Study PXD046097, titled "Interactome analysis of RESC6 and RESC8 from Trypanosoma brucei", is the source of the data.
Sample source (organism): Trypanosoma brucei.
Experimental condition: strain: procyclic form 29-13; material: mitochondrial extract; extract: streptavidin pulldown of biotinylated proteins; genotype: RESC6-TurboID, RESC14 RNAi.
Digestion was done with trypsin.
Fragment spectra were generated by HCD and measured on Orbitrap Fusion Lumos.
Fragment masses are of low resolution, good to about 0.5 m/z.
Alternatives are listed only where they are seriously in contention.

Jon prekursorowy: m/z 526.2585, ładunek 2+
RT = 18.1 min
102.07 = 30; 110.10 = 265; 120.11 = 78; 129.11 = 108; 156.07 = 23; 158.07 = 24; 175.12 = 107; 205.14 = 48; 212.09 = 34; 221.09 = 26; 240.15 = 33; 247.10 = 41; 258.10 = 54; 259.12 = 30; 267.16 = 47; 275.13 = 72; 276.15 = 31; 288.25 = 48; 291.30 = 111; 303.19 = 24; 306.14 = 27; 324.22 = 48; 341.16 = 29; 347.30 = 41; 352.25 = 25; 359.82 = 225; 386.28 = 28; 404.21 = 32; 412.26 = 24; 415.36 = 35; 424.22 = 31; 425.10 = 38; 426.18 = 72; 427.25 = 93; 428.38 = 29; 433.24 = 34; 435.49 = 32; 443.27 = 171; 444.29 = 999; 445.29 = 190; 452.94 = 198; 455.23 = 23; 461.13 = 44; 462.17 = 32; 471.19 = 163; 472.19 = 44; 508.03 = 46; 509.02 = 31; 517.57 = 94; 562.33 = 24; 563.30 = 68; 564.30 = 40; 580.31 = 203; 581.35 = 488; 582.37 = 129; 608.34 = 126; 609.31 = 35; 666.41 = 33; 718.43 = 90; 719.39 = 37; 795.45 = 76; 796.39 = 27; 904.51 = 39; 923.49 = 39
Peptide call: FGEHHPATR
ID confidence: firm
Modifications: none
Calculated monoisotopic mass: 1050.4995 Da
Mass error: +2.8 ppm
Cleavages seen: 8 of 8
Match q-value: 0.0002
Protein match: EngB-type G domain-containing protein (Tb07.22O10.800, Q57XL1)
Location: 86-94
Neutral mass: 1050.502 Da
What each peak is:
y4 444.29
y5 581.35
immonium H 110.10
y6^2 359.82
a5 580.31
y8^2 452.94
y4 M+1 445.29
a4 443.27
b4 471.19
y5 M+1 582.37
b5 608.34
y5^2 291.30
y1 175.12
p-18^2 517.57
y4-17 427.25
y6 718.43
y4-18 426.18
y5-18 563.30
b2 205.14
b4 M+1 472.19
y3 347.30
y8 904.51
y6 M+1 719.39
b5 M+1 609.31
y7^2 424.22
y2 276.15
y4-17 M+1 428.38
a3 306.14
y1-17 158.07